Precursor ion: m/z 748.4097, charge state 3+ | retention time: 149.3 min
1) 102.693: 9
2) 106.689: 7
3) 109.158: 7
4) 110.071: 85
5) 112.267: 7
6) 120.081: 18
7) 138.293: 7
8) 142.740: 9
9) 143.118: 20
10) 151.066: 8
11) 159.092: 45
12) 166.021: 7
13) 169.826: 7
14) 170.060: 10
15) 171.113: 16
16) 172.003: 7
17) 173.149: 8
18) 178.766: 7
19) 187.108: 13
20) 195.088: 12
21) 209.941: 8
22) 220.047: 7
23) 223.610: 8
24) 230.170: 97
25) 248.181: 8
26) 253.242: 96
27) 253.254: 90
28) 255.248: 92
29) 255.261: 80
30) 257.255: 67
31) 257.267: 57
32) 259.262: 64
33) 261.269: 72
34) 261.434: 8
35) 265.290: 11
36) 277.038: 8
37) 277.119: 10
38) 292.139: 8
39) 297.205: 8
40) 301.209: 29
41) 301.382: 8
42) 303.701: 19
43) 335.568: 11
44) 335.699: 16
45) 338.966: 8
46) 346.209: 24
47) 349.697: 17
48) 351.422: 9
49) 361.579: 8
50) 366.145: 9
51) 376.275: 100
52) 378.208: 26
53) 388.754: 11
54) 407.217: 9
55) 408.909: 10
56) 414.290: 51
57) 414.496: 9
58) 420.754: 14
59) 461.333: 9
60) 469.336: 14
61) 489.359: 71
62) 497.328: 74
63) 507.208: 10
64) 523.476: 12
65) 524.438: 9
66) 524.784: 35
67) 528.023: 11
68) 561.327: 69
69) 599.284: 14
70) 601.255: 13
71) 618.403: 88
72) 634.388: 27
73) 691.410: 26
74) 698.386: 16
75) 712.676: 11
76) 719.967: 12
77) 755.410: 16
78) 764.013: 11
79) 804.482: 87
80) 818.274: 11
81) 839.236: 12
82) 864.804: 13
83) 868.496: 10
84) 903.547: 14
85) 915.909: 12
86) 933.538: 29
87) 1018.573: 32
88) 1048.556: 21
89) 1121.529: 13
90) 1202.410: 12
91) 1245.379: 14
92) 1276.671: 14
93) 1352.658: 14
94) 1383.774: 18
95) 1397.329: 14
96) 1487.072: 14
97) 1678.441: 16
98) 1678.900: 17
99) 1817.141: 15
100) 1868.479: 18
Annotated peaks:
imm. H: 110.071
imm. W: 159.092
intact tag: 230.170
b1: 301.209
b4 2+: 349.697
y1: 376.275
b5 2+: 378.208
b2: 414.290
y2: 489.359
b3-CH4SO: 497.328
b3: 561.327
y3: 618.403
b4-CH4SO: 634.388
b5-CH4SO: 691.410
b4: 698.386
b5: 755.410
y4: 804.482
b6: 868.496
y5: 903.547
b7-CH4SO: 933.538
y6: 1018.573
b8-CH4SO: 1048.556
b10-CH4SO: 1276.671
Leading candidate: (tmt)-ALM(ox)HGIEDIDVWELK(tmt) [near certain, 99%]
Modified residues: a TMT 6/10/11-plex tag on the N-terminus, oxidation on M3 and a TMT 6/10/11-plex tag on K15
Chemical formula: C96[13C]8H165N21[15N]2O29S
Monoisotopic mass: 2242.2073 Da
Bonds covered: 12 of 14
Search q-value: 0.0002
Protein: MICOS complex subunit MIC60 (MGAL_10B032260, A0A8B6F587)
Protein positions: 534-548
Observed mass: 2242.207 Da
Residues the ladder does not order: E7-I9

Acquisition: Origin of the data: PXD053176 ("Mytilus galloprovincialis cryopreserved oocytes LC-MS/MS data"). Sample source (organism): Mytilus galloprovincialis. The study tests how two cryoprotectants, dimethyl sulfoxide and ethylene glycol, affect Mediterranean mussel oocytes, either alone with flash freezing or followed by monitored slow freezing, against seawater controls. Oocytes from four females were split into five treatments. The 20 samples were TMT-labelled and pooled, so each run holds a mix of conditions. Recorded for this sample: material: oocytes; multiplexed conditions: seawater control, DMSO 1.5 M, ethylene glycol 1.5 M, each cryoprotectant with flash freezing or monitored slow freezing; fraction: 5. Digest: trypsin. The instrument was LTQ Orbitrap Elite.